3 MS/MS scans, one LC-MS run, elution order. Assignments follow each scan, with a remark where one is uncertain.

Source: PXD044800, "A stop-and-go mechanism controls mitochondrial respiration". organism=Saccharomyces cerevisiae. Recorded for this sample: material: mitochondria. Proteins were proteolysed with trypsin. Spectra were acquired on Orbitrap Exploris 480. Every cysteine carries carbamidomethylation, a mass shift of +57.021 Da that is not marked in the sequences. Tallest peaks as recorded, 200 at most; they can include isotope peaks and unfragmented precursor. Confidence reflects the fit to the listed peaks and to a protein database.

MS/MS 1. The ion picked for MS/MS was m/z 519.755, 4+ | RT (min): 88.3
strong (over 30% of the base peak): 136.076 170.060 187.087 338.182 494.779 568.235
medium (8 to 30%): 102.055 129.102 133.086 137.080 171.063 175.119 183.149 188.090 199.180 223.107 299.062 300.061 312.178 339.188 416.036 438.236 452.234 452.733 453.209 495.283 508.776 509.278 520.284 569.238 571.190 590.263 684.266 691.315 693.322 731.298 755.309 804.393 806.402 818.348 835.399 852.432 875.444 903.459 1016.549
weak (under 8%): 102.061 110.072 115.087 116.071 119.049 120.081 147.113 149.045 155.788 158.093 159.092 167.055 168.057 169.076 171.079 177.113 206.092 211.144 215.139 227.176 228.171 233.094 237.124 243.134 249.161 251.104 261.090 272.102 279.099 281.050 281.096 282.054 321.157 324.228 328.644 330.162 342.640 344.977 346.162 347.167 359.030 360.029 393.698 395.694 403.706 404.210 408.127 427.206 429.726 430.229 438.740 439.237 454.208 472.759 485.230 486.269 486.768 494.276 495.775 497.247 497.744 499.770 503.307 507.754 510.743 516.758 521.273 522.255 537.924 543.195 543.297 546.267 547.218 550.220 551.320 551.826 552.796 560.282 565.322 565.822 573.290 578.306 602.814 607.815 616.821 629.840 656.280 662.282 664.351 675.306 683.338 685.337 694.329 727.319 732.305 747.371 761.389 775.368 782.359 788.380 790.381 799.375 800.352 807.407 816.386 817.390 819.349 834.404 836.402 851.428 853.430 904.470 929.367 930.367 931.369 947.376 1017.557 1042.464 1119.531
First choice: KGTM[Dioxidation]KDPIIIESYDDYR, probability 85%
Modified residues: dioxidation on M4 | Formula: C90H142N22O32S | Calculated mass: 2074.9881 Da | Intensity explained: 38% | Bonds covered: 11 of 16 | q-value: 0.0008 | Precursor neutral mass: 2074.991 Da
Explained peaks: 175.119 y1 | 338.182 y2 | 453.209 y3 | 568.235 y4 | 731.298 y5 | 947.376 y7 | 693.322 b6 | 790.381 b7 | 395.694 b7^2 | 903.459 b8 | 452.234 b8^2 | 1016.549 b9 | 508.776 b9^2 | 565.322 b10^2 | 629.840 b11^2 | 158.093 y1-NH3 | 321.157 y2-NH3 | 550.220 y4-H2O | 929.367 y7-H2O | 683.338 y11-H2O^2 | 560.282 b5-H2O | 675.306 b6-H2O | 499.770 b9-H2O^2 | 664.351 b12-H2O^2 | 324.228 internal-PII | 102.055 immonium E | 136.076 immonium Y | 137.080 immonium Y iso1 | 339.188 y2 iso1 | 452.733 b8^2 iso1 | 509.278 b9^2 iso1 | 565.822 b10^2 iso1 | 569.238 y4 iso1 | 694.329 b6 iso1 | 732.305 y5 iso1 | 904.470 b8 iso1 | 930.367 y7-H2O iso1 | 931.369 y7-H2O iso2 | 1017.557 b9 iso1

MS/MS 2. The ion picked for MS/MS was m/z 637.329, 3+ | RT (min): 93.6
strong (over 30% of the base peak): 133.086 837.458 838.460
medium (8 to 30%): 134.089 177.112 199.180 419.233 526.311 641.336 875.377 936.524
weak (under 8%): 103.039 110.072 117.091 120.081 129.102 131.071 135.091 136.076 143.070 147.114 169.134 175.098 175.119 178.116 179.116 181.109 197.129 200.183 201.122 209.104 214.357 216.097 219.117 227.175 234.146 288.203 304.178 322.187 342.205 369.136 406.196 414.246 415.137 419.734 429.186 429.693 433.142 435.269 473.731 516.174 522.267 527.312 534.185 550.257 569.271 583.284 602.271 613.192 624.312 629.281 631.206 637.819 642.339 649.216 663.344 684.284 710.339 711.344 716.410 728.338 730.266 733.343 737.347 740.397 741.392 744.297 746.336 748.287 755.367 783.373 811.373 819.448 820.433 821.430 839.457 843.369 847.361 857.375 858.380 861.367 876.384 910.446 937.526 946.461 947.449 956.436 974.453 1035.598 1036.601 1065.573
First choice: LLDTD[Dehydrated]TSM[Oxidation]VVPVDTHIR, probability 30% or LLDT[Dehydrated]DTSM[Oxidation]VVPVDTHIR, probability 20% or LLDTDT[Dehydrated]SM[Oxidation]VVPVDTHIR, probability 20% or LLDTDTS[Dehydrated]M[Oxidation]VVPVDTHIR, probability 15%
The doubt is over which residue is modified.
Precursor neutral mass: 1908.965 Da
Explained peaks (top candidate): 175.119 y1 | 288.203 y2 | 526.311 y4 | 641.336 y5 | 740.397 y6 | 837.458 y7 | 419.233 y7^2 | 936.524 y8 | 1035.598 y9 | 227.175 b2 | 342.205 b3 | 728.338 b7 | 875.377 b8 | 974.453 b9 | 624.312 y5-NH3 | 819.448 y7-H2O | 820.433 y7-NH3 | 710.339 b7-H2O | 857.375 b8-H2O | 910.446 b9-CH4SO | 956.436 b9-H2O | 199.180 a2 | 946.461 a9 | 169.134 internal-VP-CO | 197.129 internal-VP | 433.142 internal-D[Dehydrated]TSM[Oxidation] | 663.344 internal-PVDTHI | 110.072 immonium H | 200.183 a2 iso1 | 419.734 y7^2 iso1 | 527.312 y4 iso1 | 642.339 y5 iso1 | 711.344 b7-H2O iso1 | 821.430 y7-NH3 iso1 | 838.460 y7 iso1 | 839.457 y7 iso2 | 858.380 b8-H2O iso1 | 876.384 b8 iso1 | 937.526 y8 iso1 | 1036.601 y9 iso1

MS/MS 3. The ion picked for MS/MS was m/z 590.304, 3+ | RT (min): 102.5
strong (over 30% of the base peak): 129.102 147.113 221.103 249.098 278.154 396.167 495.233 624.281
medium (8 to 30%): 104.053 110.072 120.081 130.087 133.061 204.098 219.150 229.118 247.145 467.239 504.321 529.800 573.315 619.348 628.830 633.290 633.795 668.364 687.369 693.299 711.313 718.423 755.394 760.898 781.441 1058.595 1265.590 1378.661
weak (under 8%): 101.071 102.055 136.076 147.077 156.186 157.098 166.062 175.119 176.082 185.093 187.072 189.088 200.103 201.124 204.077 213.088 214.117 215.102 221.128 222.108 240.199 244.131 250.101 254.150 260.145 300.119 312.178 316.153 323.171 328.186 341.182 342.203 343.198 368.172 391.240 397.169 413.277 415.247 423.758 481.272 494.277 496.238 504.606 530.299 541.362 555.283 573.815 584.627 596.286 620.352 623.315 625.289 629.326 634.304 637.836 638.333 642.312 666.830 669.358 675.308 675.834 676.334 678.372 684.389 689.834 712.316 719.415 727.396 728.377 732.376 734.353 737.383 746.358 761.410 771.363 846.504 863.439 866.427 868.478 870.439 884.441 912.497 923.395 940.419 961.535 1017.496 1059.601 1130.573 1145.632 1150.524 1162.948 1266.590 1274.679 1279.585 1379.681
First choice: [Glu->pyro-Glu]-EHFVESPDKVDLIMK, probability 75%
Precursor neutral mass: 1767.890 Da
Explained peaks: 147.113 y1 | 278.154 y2 | 391.240 y3 | 504.321 y4 | 619.348 y5 | 718.423 y6 | 846.504 y7 | 423.758 y7^2 | 961.535 y8 | 481.272 y8^2 | 1058.595 y9 | 529.800 y9^2 | 1145.632 y10 | 573.315 y10^2 | 1274.679 y11 | 637.836 y11^2 | 687.369 y12^2 | 760.898 y13^2 | 249.098 b2 | 396.167 b3 | 495.233 b4 | 624.281 b5 | 711.313 b6 | 923.395 b8 | 1265.590 b11 | 633.290 b11^2 | 1378.661 b12 | 689.834 b12^2 | 129.102 y1-H2O | 130.087 y1-NH3 | 260.145 y2-H2O | 415.247 y7-NH3^2 | 628.830 y11-H2O^2 | 678.372 y12-H2O^2 | 693.299 b6-H2O | 737.383 b13-H2O^2 | 221.103 a2 | 368.172 a3 | 467.239 a4 | 596.286 a5 | 584.627 p-NH3^3 | 157.098 internal-SP-CO | 185.093 internal-SP | 201.124 internal-VE-CO | 213.088 internal-PD | 215.102 internal-VD | 219.150 internal-FV-CO | 229.118 internal-VE | 244.131 internal-DK | 247.145 internal-FV | 300.119 internal-SPD | 316.153 internal-VES | 328.186 internal-VDL | 341.182 internal-PDK | 342.203 internal-DLI | 343.198 internal-DKV | 668.364 internal-PDKVDL | 102.055 immonium E | 104.053 immonium M | 110.072 immonium H | 120.081 immonium F | 222.108 a2 iso1 | 250.101 b2 iso1 | 397.169 b3 iso1 | 496.238 b4 iso1 | 530.299 y9^2 iso1 | 573.815 y10^2 iso1 | 620.352 y5 iso1 | 625.289 b5 iso1 | 629.326 y11-H2O^2 iso1 | 633.795 b11^2 iso1 | 638.333 y11^2 iso1 | 712.316 b6 iso1 | 1059.601 y9 iso1 | 1266.590 b11 iso1